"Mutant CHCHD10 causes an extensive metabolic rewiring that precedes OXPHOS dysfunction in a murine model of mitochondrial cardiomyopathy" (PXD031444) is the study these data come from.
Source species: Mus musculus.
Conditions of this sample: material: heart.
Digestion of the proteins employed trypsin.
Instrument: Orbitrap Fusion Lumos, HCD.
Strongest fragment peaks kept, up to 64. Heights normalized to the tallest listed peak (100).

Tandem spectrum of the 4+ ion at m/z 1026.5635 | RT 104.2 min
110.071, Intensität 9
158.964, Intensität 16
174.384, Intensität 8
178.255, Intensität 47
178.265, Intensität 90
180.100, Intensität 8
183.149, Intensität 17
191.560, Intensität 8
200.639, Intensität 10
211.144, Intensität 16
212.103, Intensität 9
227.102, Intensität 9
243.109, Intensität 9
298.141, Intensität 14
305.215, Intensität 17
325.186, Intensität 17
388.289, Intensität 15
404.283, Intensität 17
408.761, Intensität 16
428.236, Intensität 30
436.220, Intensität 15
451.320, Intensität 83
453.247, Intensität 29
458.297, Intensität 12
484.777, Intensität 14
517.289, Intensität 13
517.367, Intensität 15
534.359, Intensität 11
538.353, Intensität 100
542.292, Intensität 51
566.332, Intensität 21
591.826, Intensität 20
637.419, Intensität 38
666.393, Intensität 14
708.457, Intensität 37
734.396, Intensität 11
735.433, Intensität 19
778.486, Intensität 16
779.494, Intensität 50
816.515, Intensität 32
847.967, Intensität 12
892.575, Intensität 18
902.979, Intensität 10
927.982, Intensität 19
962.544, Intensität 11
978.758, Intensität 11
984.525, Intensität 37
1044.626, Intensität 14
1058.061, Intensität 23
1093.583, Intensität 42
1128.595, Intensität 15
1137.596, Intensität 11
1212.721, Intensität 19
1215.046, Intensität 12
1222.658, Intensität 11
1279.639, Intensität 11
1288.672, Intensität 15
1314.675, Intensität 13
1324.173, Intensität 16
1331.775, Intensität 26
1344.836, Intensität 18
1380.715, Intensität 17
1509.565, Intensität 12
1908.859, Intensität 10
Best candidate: [TMTpro]-VLK[Acetyl]EVESVTPEHC[Carbamidomethyl]IFASNTSALPINQIAAVSK[TMTpro], 60%
Observed mass: 4102.225 Da
Marked peaks: 110.071 -> H immonium | 183.149 -> LP-CO internal | 211.144 -> LP internal | 227.102 -> PE internal | 243.109 -> NQ internal | 305.215 -> tag ion | 325.186 -> PIN internal | 404.283 -> b1 | 408.761 -> b4^2+ | 451.320 -> y1 | 453.247 -> PINQ internal | 458.297 -> b5^2+ | 517.367 -> b2 | 538.353 -> y2 | 566.332 -> b7^2+ | 637.419 -> y3 | 666.393 -> b9^2+ | 708.457 -> y4 | 779.494 -> y5 | 816.515 -> b4 | 847.967 -> b12^2+ | 892.575 -> y6 | 927.982 -> b13^2+ | 984.525 -> b14^2+ | 1044.626 -> b6 | 1058.061 -> b15^2+ | 1093.583 -> b16^2+ | 1212.721 -> b8-H2O | 1279.639 -> b20-NH3^2+ | 1314.675 -> b21-H2O^2+ | 1331.775 -> b9